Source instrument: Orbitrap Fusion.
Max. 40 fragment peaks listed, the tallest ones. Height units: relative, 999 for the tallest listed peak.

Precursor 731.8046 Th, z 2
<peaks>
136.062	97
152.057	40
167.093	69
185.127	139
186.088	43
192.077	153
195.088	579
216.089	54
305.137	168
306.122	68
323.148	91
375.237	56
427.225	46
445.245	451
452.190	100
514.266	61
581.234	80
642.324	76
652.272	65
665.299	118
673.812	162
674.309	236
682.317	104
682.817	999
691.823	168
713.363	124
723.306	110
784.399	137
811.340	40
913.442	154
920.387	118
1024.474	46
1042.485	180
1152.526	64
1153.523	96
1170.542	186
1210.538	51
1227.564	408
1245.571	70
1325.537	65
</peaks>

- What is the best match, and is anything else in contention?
  1. HGQEEAAQS[Phospho]PYR[Label:13C(6)15N(4)] (99%)

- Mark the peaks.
  185.127 → y(1)
445.245 → y(3)
811.340 → y(6)
1325.537 → y(11)
195.088 → b(2)
323.148 → b(3)
452.190 → b(4)
581.234 → b(5)
652.272 → b(6)
723.306 → b(7)
514.266 → y(4)-H3PO4
642.324 → y(5)-H3PO4
713.363 → y(6)-H3PO4
784.399 → y(7)-H3PO4
913.442 → y(8)-H3PO4
1042.485 → y(9)-H3PO4
1170.542 → y(10)-H3PO4
1227.564 → y(11)-H3PO4
305.137 → b(3)-H2O
306.122 → b(3)-NH3
920.387 → b(9)-H3PO4
167.093 → a(2)
682.817 → prec-H3PO4 2+
186.088 → int GQ

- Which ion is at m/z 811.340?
  m/z 811.340 is assigned as y(6), that is, the last 6 residues (AQSPYR), charge 1+.

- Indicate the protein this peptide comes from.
  F-box only protein 6 (FBXO6, Q9NRD1), residues 276 to 287.

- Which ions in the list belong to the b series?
  b2, b3, b4, b5, b6 and b7.

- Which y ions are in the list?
  y1, y3, y6 and y11.